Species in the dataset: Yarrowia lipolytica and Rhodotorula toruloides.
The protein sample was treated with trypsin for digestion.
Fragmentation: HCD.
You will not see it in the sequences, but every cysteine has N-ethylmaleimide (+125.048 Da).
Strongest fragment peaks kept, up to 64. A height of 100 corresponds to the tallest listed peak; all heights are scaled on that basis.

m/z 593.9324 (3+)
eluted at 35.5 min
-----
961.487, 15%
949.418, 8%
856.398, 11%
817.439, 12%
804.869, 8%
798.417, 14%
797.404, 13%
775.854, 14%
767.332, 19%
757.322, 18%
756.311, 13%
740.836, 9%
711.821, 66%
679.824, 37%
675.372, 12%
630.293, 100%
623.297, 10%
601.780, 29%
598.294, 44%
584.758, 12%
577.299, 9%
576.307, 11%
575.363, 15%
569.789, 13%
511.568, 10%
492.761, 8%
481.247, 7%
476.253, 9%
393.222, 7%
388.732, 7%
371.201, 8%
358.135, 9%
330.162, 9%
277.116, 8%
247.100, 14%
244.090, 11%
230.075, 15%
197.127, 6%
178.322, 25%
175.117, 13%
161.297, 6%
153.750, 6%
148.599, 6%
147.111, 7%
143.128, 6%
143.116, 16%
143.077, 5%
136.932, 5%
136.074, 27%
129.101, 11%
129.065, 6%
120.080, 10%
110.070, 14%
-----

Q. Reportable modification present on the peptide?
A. Yes. On the peptide: oxidation on M13.

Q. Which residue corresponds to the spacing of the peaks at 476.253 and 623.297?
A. Here the gap is 147.044, a match for methionine (M) with oxidation with its residue mass of 147.035.

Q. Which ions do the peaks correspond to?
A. 175.117 [y1 +R] | 476.253 [y4 +PFG] | 623.297 [y5 +M[+15.9949]] | 949.418 [y9] | 601.780 [y11 2+ +PR] | 630.293 [y12 2+ +G] | 711.821 [y13 2+ +Y] | 775.854 [y14 2+ +Q] | 230.075 [b3 +GGD] | 358.135 [b4 +Q] | 569.789 [y11-CH4SO 2+] | 598.294 [y12-CH4SO 2+] | 679.824 [y13-CH4SO 2+] | 767.332 [y14-NH3 2+] | 120.080 [imm(F)] | 136.074 [imm(Y)]

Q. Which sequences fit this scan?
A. GGDQYGPRPGGDM[+15.9949]PFGR
Confidence: very strong, 99%
Other candidates: none in contention

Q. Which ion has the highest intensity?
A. m/z 630.293: y12 2+, the last 12 residues (GPRPGGDMPFGR), charge 2+.

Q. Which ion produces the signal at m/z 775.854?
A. m/z 775.854 corresponds to y14 2+, i.e. the last 14 residues (QYGPRPGGDMPFGR), charge 2+.

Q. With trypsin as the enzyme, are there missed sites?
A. It has none.

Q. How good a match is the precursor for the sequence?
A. The m/z calculates to 593.9338, so the error is -2.3 ppm.